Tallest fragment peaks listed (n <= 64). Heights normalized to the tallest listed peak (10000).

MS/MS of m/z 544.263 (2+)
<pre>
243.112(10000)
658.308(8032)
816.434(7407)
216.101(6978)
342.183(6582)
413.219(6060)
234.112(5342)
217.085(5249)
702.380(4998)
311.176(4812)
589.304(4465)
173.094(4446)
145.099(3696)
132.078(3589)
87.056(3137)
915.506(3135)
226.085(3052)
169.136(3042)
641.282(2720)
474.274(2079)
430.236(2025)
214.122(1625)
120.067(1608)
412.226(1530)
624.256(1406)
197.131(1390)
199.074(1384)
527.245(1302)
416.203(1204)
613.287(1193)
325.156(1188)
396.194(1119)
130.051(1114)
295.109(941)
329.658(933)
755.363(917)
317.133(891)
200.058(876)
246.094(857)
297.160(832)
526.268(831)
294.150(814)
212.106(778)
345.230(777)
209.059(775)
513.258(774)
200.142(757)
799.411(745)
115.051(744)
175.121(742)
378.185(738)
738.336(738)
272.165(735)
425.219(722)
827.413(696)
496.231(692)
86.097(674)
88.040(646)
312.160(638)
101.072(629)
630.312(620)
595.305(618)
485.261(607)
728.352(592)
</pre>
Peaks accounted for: a1 87.056, immonium Q 101.072, y1 120.067, int. PV-CO 169.136, int. PV 197.131, int. NP 212.106, int. VN 214.122, y2-H2O 216.101, y2-NH3 217.085, b2-NH3 226.085, y2 234.112, b2 243.112, int. MN 246.094, int. NPV 311.176, int. AMN 317.133, b3-NH3 325.156, b3 342.183, b4-NH3 396.194, y4-H2O 412.226, b4 413.219, int. VAMN 416.203, int. NPVN 425.219, y4 430.236, y5-H2O 526.268, a6 630.312, b6-NH3 641.282, b6 658.308, y7-H2O 728.352, b7-NH3 738.336, b7 755.363, y8-H2O 827.413
Best candidate: NQVAMNPVNT
Conf.: 0.99
Mods: none; Elemental formula: C44H74N14O16S; Bonds covered: 7 of 9; Precursor neutral mass: 1086.511 Da; Termini: one end was not made by the enzyme; Residues the ladder does not order: N1-Q2, M5-N6

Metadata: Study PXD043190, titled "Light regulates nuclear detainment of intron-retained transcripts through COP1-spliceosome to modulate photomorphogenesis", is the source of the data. This one is from Arabidopsis thaliana. Recorded for this sample: genotype: DCS2 overexpression (YFP tag); treatment: immunoprecipitation bait DCS2 (YFP tag). Digestion of the proteins employed trypsin. The peptide ions were fragmented by HCD; the mass spectrometer was Orbitrap Fusion.